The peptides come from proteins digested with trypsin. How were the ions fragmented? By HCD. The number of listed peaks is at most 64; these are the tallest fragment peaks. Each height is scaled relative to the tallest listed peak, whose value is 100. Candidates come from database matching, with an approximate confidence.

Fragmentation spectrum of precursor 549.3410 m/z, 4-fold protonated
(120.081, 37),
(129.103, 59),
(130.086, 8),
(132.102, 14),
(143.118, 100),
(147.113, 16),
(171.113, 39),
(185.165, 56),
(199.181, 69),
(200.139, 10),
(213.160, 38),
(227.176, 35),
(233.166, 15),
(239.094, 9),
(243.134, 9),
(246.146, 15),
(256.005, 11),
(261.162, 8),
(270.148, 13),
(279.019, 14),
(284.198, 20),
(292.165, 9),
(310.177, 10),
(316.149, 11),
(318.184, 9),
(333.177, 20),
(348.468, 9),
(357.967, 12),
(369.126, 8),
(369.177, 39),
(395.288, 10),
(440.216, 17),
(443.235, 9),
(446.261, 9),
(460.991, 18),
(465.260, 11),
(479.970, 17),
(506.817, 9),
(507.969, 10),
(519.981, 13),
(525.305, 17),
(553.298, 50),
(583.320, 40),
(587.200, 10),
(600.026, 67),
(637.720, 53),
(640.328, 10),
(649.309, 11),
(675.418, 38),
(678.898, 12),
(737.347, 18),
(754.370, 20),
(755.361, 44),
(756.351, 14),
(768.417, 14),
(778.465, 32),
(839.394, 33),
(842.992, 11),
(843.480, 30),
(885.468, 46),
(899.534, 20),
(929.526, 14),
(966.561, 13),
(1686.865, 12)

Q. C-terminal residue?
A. Lysine (K)

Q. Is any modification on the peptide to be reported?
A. No, none.

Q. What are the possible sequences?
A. GLLLLEAKLKSVFAKHGLEK, 98%

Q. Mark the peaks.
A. 120.081 [Imm-F], 129.103 [y1-H2O], 130.086 [y1-NH3], 143.118 [a2], 147.113 [y1], 171.113 [b2], 284.198 [b3], 292.165 [y5^2+], 318.184 [int(VFA)], 446.261 [y4], 465.260 [y8^2+], 506.817 [y18^4+], 583.320 [y5], 600.026 [y16^3+], 637.720 [y17^3+], 675.418 [y18^3+], 678.898 [y12^2+], 778.465 [y14^2+], 842.992 [y15^2+], 899.534 [y16^2+], 929.526 [y8]